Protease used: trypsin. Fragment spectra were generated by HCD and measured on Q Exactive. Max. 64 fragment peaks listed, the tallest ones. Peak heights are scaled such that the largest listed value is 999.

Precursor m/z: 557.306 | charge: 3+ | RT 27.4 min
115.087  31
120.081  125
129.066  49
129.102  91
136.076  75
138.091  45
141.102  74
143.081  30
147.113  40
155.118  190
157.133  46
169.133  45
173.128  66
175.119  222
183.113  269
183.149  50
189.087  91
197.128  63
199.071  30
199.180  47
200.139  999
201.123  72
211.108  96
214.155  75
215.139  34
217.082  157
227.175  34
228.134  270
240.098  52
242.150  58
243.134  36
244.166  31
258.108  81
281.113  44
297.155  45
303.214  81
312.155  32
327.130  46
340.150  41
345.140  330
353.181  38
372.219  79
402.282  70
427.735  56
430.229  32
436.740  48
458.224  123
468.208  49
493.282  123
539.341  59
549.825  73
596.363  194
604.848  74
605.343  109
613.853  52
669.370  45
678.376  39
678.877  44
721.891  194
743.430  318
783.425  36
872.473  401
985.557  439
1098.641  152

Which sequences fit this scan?
NLSEQIIEFGHVKR
Probability: 99%

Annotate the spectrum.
{"120.081": "immonium F", "173.128": "internal-LS-CO", "175.119": "y(1)", "183.113": "internal-LS-H2O", "189.087": "internal-SE-CO", "199.071": "internal-SE-H2O", "199.180": "internal-II-CO", "200.139": "a(2)", "201.123": "internal-LS", "211.108": "b(2)-NH3", "214.155": "internal-QI-CO", "215.139": "internal-IE-CO", "217.082": "internal-SE", "227.175": "internal-II", "228.134": "b(2)", "240.098": "internal-EQ-H2O", "242.150": "internal-QI", "243.134": "internal-IE", "258.108": "internal-EQ", "297.155": "b(3)-H2O", "303.214": "y(2)", "327.130": "internal-SEQ-H2O", "345.140": "internal-SEQ", "372.219": "y(6)²⁺", "402.282": "y(3)", "427.735": "y(7)-H2O²⁺", "436.740": "y(7)²⁺", "458.224": "internal-LSEQ", "493.282": "y(8)²⁺", "539.341": "y(4)", "549.825": "y(9)²⁺", "596.363": "y(5)", "604.848": "y(10)-H2O²⁺", "605.343": "y(10)-NH3²⁺", "613.853": "y(10)²⁺", "669.370": "y(11)-H2O²⁺", "678.376": "y(11)²⁺", "678.877": "y(11)²⁺ isotope", "721.891": "y(12)²⁺", "743.430": "y(6)", "872.473": "y(7)", "985.557": "y(8)", "1098.641": "y(9)"}